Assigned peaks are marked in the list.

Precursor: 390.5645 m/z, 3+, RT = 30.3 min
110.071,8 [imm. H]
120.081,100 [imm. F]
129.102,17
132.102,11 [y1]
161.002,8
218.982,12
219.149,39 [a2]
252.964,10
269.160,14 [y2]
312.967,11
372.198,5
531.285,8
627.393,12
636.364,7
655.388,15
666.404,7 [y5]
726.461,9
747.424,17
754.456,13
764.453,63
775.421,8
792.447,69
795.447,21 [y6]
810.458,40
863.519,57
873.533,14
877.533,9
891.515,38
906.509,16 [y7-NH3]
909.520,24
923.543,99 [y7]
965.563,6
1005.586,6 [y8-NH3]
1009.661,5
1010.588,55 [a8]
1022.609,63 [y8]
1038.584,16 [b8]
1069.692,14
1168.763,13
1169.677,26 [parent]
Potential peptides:
1) FVKERQLHL (confidence 99%)
Monoisotopic mass: 1168.6717 Da; Precursor error: -0.0 ppm; Intensity explained: 49%; Cleavages seen: 6 of 8; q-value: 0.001; Neutral mass: 1168.672 Da; Order not fixed by the main ion series: R5-L7

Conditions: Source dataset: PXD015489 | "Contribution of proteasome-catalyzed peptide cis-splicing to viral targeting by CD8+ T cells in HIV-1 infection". Sampled organism(s): Homo sapiens. Experimental condition: strain: C8166; material: T cell line cells; treatment: uninfected; extract: HLA class I-bound peptides (W6/32 immunoprecipitation). Enzyme field: none; sample not digested. Mass spectrometer used: Orbitrap Fusion Lumos.